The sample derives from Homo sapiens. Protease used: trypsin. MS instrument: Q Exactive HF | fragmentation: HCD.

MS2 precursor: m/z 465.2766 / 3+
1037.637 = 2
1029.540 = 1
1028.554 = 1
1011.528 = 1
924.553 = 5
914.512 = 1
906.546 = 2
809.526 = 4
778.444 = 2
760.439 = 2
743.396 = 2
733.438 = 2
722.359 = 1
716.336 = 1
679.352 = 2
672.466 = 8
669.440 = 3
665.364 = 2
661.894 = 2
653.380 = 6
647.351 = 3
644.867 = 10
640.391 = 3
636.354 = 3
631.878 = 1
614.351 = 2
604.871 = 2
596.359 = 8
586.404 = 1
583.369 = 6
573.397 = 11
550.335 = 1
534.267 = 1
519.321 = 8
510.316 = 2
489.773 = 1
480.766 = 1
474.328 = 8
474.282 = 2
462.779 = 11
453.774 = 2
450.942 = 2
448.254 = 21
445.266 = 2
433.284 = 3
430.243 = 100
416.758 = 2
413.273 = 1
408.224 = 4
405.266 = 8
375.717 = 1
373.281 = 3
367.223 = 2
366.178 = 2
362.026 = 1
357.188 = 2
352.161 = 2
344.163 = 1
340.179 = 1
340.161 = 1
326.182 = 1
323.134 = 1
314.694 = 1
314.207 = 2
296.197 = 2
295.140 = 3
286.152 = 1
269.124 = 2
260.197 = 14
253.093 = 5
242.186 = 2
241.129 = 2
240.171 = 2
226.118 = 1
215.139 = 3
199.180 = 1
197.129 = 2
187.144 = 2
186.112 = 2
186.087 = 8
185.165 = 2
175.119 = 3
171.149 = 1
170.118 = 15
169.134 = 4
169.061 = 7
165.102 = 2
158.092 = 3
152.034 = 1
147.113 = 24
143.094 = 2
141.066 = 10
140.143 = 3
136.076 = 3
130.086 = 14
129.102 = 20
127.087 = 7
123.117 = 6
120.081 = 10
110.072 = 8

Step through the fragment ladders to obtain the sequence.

The precursor ion (m/z 465.2766, charge 3+) has a neutral mass of 1392.808 Da.

Start at 19.018 (water plus a proton) and follow the y series from the C-terminus:
y1 147.113: +128.095 = K
y2 260.197: +113.084 = L/I
y3 373.281: +113.084 = L/I
y4 474.328: +101.047 = T
y5 573.397: +99.069 = V
y6 672.466: +99.069 = V
y7 809.526: +137.060 = H
y8 924.553: +115.027 = D
y9 1037.637: +113.084 = L/I
Intact peptide (MH+) less the final y ion: 356.18 = unidentified residues

b ladder as read from the N-terminus, with a proton (1.007) as the base:
b2 186.087: +185.080 = possibly A + N, or G + Q (order not shown)
b3 357.188: +171.101 = K(+43.01)
b? 722.359: +365.171 = unidentified residues

These steps get as far as (185.080 Da)K(carb)LDHVVTLLK, leaving the gaps open. Read L as L or I.

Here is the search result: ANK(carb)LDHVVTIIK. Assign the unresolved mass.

185.080 Da is AN, whose residues add up to 185.080.
The whole peptide comes to 1392.809 Da, against 1392.808 measured.

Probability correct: 90%
Annotated peaks:
- Imm-H, 110.072
- y1-H2O, 129.102
- y1-NH3, 130.086
- y1, 147.113
- a2, 158.092
- b2-NH3, 169.061
- b2, 186.087
- y3²⁺, 187.144
- y2-H2O, 242.186
- y2, 260.197
- int VTI-H2O, 296.197
- int VTI, 314.207
- b3-NH3, 340.161
- int DHV, 352.161
- b3, 357.188
- int LDH, 366.178
- y3, 373.281
- y7²⁺, 405.266
- int VVTI, 413.273
- y8-H2O²⁺, 453.774
- y8²⁺, 462.779
- y4, 474.328
- y9-H2O²⁺, 510.316
- y9²⁺, 519.321
- y5, 573.397
- y10-NH3²⁺, 596.359
- y10²⁺, 604.871
- y11-NH3²⁺, 653.380
- y11²⁺, 661.894
- y6, 672.466
- b6, 722.359
- y7, 809.526
- y8-H2O, 906.546
- y8, 924.553
- y9, 1037.637